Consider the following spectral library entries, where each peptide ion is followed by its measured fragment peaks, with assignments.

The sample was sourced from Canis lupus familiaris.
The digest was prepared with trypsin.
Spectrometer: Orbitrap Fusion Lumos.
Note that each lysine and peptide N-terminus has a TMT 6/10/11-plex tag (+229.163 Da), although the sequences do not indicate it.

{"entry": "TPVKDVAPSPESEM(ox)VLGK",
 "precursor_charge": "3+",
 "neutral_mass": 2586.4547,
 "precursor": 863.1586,
 "msms": [[115.53, 3], [117.11, 3], [135.20, 3], [140.66, 4], [146.15, 3], [153.83, 3], [174.42, 3], [175.12, 16], [199.11, 3], [204.79, 4], [217.99, 4], [227.10, 4], [230.17, 33, "cleaved tag"], [273.21, 4], [287.19, 5], [301.21, 5], [303.22, 4, "a1"], [315.26, 4], [324.26, 4], [331.22, 12, "b1"], [376.28, 10, "y1"], [415.57, 4], [433.30, 22, "y2"], [528.34, 4], [540.24, 5], [543.59, 4], [546.38, 22, "y3"], [549.85, 10, "b6²⁺"], [571.37, 4], [585.37, 23, "b7²⁺"], [616.36, 8], [657.38, 7], [663.41, 6], [673.06, 4], [677.41, 6, "b9²⁺"], [678.21, 4], [728.49, 7, "y5-CH4SO"], [756.92, 5], [758.43, 9], [790.45, 5, "b11²⁺"], [822.95, 8], [830.95, 4], [839.52, 6, "PVKDVA internal"], [840.93, 4], [841.83, 14, "prec-CH4SO³⁺"], [844.94, 5], [853.96, 4], [898.50, 6, "b13²⁺"], [940.01, 6], [944.56, 10, "y7-CH4SO"], [971.52, 4], [999.62, 44, "b5"], [1141.73, 5, "a7"], [1169.72, 6, "b7"], [1185.18, 14], [1185.66, 5], [1197.53, 6], [1354.76, 9], [1424.66, 6], [1567.75, 10], [1569.77, 5], [1570.75, 13], [1724.87, 100], [2193.27, 7]]}
Certainty: confident, 99%

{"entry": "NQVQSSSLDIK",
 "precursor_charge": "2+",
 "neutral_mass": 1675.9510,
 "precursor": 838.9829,
 "msms": [[100.14, 4], [109.75, 4], [120.15, 4], [122.08, 4], [144.95, 5], [147.95, 6], [147.96, 12], [147.97, 23], [147.98, 13], [147.99, 9], [157.13, 5], [173.15, 12], [176.09, 5], [186.15, 6], [191.23, 6], [230.17, 71, "cleaved tag"], [316.22, 15, "a1"], [319.67, 6], [322.16, 6], [344.21, 41, "b1"], [361.24, 10], [364.59, 7], [366.84, 6], [376.28, 48, "y1"], [397.35, 6], [403.71, 6], [444.28, 23, "a2"], [472.27, 62, "b2"], [489.36, 100, "y2"], [543.35, 16, "a3"], [571.34, 43, "b3"], [604.39, 30, "y3"], [671.40, 7, "a4"], [698.40, 7], [699.40, 26, "b4"], [786.43, 18, "b5"], [804.51, 13, "y5"], [830.47, 18, "prec-NH3²⁺"], [855.46, 10, "b6-H2O"], [873.47, 10, "b6"], [889.13, 7], [891.54, 11, "y6"], [892.10, 7], [894.01, 7], [942.48, 7, "b7-H2O"], [959.28, 6], [960.49, 14, "b7"], [978.57, 21, "y7"], [1073.58, 9, "b8"], [1089.61, 8, "y8-NH3"], [1106.63, 20, "y8"], [1170.60, 7, "b9-H2O"], [1188.61, 73, "b9"], [1205.70, 13, "y9"], [1301.70, 9, "b10"], [1333.76, 9, "y10"], [1447.80, 10], [1504.82, 14], [1519.84, 14], [1521.84, 24]]}
Certainty: confident, 99%